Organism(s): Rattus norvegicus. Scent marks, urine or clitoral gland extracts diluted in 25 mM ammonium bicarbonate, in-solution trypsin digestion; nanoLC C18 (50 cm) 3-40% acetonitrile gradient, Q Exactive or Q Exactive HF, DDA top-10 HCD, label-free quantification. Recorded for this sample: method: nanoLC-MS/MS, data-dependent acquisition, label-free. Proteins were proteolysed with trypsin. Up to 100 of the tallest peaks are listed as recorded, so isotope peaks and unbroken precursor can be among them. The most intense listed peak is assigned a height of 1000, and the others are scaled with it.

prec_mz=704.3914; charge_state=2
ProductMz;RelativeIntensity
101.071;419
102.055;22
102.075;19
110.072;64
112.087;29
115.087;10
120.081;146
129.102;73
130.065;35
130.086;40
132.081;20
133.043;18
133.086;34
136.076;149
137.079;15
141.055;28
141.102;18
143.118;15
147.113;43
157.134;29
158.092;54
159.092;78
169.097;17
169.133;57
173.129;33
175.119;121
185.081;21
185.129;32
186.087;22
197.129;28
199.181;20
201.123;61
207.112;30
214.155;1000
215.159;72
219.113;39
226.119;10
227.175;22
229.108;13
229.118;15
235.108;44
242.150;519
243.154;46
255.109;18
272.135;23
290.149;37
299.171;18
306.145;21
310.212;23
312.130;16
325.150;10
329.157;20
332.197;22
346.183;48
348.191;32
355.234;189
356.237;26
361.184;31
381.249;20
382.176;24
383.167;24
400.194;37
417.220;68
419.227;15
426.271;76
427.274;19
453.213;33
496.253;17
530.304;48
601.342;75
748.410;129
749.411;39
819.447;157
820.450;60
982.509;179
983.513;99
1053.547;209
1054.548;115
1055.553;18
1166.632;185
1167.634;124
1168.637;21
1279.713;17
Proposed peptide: [Carbamidomethyl]-ALLAYAFALAGNR
Confidence: 0.85
Other contenders: nothing close
Mods: carbamidomethylation on the N-terminus
Elemental formula: C65H102N18O17
Mass error: +0.9 ppm
Share of listed intensity explained: 84%
Measured neutral mass: 1406.768 Da
Order not fixed by the main ion series: G11-N12
Explained peaks:
- 175.119: y1
- 346.183: y3
- 417.220: y4
- 530.304: y5
- 601.342: y6
- 748.410: y7
- 819.447: y8
- 982.509: y9
- 1053.547: y10
- 1166.632: y11
- 1279.713: y12
- 242.150: b2
- 355.234: b3
- 426.271: b4
- 158.092: y1-17
- 272.135: y2-17
- 329.157: y3-17
- 400.194: y4-17
- 101.071: a1
- 214.155: a2
- 157.134: int. LA-28
- 185.129: int. LA
- 199.181: int. LL-28
- 207.112: int. AY-28
- 219.113: int. AF
- 227.175: int. LL
- 235.108: int. AY
- 290.149: int. AFA
- 306.145: int. AYA
- 332.197: int. FAL
- 348.191: int. LAY
- 382.176: int. YAF
- 419.227: int. LAYA
- 453.213: int. AYAF
- 112.087: imm. R-17
- 120.081: imm. F
- 136.076: imm. Y
- 102.075: a1 13C
- 137.079: imm. Y 13C
- 215.159: a2 13C
- 243.154: b2 13C
- 356.237: b3 13C
- 427.274: b4 13C
- 749.411: y7 13C
- 820.450: y8 13C
- 983.513: y9 13C
- 1054.548: y10 13C
- 1055.553: y10 13C2
- 1167.634: y11 13C
- 1168.637: y11 13C2